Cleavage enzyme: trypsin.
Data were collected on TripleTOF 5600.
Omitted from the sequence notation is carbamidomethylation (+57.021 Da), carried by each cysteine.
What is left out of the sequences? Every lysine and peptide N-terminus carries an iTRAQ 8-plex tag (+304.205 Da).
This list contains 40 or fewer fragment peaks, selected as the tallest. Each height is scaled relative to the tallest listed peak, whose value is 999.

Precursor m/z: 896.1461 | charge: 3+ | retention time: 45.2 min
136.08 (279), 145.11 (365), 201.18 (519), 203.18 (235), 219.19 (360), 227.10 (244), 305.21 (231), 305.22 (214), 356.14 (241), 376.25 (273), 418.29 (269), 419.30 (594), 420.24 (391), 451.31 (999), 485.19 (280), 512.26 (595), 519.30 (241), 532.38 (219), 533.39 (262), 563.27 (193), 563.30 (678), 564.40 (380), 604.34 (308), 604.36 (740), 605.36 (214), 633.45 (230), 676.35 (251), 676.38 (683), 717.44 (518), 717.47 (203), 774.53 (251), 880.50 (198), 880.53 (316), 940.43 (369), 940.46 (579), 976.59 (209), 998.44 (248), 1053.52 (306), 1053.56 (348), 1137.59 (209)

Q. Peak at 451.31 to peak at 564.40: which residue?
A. The interval measures 113.09 and matches leucine or isoleucine (L/I), residue mass 113.08.

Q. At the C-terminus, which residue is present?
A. It is lysine (K).

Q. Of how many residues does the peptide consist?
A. It contains 19 residues.

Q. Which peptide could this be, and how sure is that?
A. {"AIDIYEQVGTNAMDSPLLK": 0.99}

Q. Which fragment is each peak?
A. y1 at 451.31 | b3 at 604.36 | b4 at 717.44 | y2 at 564.40 | imm. Y at 136.08 | b1 at 376.25 | y4 at 774.53 | y6 at 976.59 | b7 at 1137.59 | b5 at 880.50

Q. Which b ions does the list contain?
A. b1, b3, b4, b5 and b7.

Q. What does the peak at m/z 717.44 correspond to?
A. Identity of m/z 717.44: b4 - the first 4 residues (AIDI), charge 1+.